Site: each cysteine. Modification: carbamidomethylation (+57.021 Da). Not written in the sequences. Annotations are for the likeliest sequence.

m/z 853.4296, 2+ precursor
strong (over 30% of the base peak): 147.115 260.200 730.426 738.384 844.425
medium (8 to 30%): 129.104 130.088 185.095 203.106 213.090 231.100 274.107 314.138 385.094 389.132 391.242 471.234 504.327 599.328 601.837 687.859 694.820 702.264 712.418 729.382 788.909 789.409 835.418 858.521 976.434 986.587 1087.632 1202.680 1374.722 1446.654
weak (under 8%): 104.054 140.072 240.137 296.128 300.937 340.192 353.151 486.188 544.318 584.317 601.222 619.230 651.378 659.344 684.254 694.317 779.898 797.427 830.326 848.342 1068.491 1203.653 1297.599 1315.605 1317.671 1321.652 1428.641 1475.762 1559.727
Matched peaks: y1 +K (147.115), y2 +I (260.200), y3 +M (391.242), y4 +L (504.327), y6 +PE (730.426), y7 +K (858.521), y8 +Q (986.587), y9 +T (1087.632), y9++ (544.318), y10++ +D (601.837), y11++ +D (659.344), y12 +G (1374.722), y12++ (687.859), y13 +T (1475.762), y13++ (738.384), y14++ +T (788.909), b2 +ET (231.100), b6 (619.230), b8 +TQ (848.342), b9 +K (976.434), b12 +PEL (1315.605), b13 +M (1446.654), y1-H2O (129.104), y1-NH3 (130.088), y6-H2O (712.418), y13-H2O++ (729.382), y14-H2O++ (779.898), b2-H2O (213.090), b3-H2O (314.138), b5-H2O (486.188), b6-H2O (601.222), b7-H2O (702.264), b8-H2O (830.326), b12-H2O (1297.599), b13-H2O (1428.641), a2 (203.106), precursor-H2O++ (844.425), internal TGD (274.107), internal PEL (340.192), internal TGDD (389.132), internal PELM (471.234), internal PELMI (584.317), Imm-M (104.054), y14++ isotope (789.409)
Proposed sequence: ETTGDDTQKPELMIK, probability 0.99
Modifications: none
Chemical formula: C71H120N18O28S
Backbone bonds with an ion: 13 of 14
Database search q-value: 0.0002
Observed mass: 1704.845 Da
Order not fixed by the main ion series: P10-E11

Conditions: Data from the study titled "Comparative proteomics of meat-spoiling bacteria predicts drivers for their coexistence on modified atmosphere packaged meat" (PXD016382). Conditions of this sample: material: bacterial cells; medium: meat simulation medium; time: exponential growth phase. Enzymatic digestion was performed using trypsin. Setup: Q Exactive HF-X, HCD.